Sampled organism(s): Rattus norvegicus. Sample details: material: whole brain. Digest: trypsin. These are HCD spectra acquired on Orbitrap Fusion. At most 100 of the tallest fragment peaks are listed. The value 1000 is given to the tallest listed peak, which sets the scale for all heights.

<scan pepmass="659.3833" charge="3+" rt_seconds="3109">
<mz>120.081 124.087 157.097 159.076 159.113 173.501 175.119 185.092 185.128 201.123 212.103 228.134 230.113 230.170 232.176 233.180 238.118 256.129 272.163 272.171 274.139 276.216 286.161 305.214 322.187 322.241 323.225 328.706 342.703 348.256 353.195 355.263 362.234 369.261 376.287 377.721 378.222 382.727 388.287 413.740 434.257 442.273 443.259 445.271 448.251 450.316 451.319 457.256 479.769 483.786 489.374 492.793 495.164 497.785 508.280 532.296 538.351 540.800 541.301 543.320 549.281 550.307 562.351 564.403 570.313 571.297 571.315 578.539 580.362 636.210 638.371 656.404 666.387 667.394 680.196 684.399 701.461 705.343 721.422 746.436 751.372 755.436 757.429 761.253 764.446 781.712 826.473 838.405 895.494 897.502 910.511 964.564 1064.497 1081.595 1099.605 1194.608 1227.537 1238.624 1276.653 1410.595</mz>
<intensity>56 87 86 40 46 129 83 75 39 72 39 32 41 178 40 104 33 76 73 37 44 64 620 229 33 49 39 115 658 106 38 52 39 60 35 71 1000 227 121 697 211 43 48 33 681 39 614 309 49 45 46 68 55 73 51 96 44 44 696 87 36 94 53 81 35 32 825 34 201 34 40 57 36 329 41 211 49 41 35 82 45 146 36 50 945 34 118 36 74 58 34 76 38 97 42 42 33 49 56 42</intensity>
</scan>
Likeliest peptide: (tmtpro)-EHIAASVSIPSEK(tmtpro), probability 99%
Modifications: a TMTpro tag on the N-terminus and a TMTpro tag on K13
Chemical formula: C75[13C]14H148N18[15N]4O27
Calculated monoisotopic mass: 1975.1235 Da
Error: +2.3 ppm
Precursor neutral mass: 1975.128 Da
Order not shown by the fragments: none
Marked peaks: 378.222 -> b4^2, 764.446 -> y4, 571.315 -> b2, 413.740 -> b5^2, 541.301 -> b8-H2O^2, 448.251 -> b6-H2O^2, 342.703 -> b3^2, 286.161 -> b2^2, 451.319 -> y1, 667.394 -> y3, 457.256 -> b6^2, 305.214 -> intact tag, 382.727 -> y4^2, 684.399 -> b3, 434.257 -> b1, 580.362 -> y2, 755.436 -> b4, 826.473 -> b5, 1081.595 -> b8-H2O, 550.307 -> b8^2, 543.320 -> a2, 157.097 -> int(PS-CO), 746.436 -> y4-H2O, 964.564 -> y6, 256.129 -> int(SVS-H2O), 185.092 -> int(PS), 895.494 -> b6-H2O, 497.785 -> b7-H2O^2, 201.123 -> int(SI), 656.404 -> a3, 562.351 -> y2-H2O, 274.139 -> int(SVS), 1099.605 -> b8, 230.113 -> int(AAS), 159.076 -> int(AS), 212.103 -> int(AAS-H2O), 185.128 -> int(IA), 666.387 -> b3-H2O, 322.187 -> int(HIA)